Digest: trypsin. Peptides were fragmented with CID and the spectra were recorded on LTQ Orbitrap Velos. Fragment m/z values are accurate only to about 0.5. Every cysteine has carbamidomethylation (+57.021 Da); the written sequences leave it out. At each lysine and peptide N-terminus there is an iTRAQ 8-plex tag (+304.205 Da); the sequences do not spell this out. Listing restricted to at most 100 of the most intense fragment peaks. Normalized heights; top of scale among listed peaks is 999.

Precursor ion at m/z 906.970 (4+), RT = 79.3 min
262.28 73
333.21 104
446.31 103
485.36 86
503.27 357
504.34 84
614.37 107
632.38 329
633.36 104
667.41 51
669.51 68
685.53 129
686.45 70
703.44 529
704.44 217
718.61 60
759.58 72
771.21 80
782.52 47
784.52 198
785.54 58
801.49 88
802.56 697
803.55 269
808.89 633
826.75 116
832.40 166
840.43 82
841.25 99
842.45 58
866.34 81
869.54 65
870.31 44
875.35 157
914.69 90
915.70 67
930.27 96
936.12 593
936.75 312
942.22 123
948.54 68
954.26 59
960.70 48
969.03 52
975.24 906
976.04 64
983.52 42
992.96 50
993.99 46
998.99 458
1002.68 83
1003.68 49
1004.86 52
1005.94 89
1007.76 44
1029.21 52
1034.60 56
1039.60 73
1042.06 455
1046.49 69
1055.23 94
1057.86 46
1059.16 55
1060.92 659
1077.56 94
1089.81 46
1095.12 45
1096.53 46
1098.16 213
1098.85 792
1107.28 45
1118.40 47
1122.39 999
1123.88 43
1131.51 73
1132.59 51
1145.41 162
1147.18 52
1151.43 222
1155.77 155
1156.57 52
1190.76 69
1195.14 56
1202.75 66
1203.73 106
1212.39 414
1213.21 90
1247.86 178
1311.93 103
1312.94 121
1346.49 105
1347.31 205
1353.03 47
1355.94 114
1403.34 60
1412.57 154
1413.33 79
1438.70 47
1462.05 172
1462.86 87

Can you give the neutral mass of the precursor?
3623.851 Da. Working: subtract the proton mass 1.00728 from the m/z, then multiply by 4.

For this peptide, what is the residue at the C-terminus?
R = arginine.

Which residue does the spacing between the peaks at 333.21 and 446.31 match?
The spacing comes out at 113.10. That corresponds to leucine or isoleucine (L/I), residue mass 113.08.

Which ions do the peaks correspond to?
262.28 = y2 | 333.21 = y3 | 446.31 = y4 | 503.27 = y5 | 632.38 = y6 | 703.44 = y7 | 802.56 = y8 | 1002.68 = y10 | 1131.51 = y11 | 1202.75 = y12 | 808.89 = y16^2+ | 801.49 = b4 | 914.69 = b5 | 1077.56 = b6 | 1190.76 = b7 | 840.43 = b9^2+ | 948.54 = b11^2+ | 1005.94 = b12^2+ | 1098.85 = b14^2+ | 1155.77 = b15^2+ | 1212.39 = b16^2+ | 1355.94 = b19^2+ | 1462.05 = b21^2+ | 485.36 = y5-H2O | 614.37 = y6-H2O | 784.52 = y8-H2O | 1247.86 = b17^2+ or b8 | 504.34 = y5 M+1 | 633.36 = y6 M+1 | 704.44 = y7 M+1 | 803.55 = y8 M+1 | 1003.68 = y10 M+1 | 1132.59 = y11 M+1

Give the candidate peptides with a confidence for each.
EYGM(+15.99)IYLGKDTNGENIAESLVAEGLASR (very strong, 99%)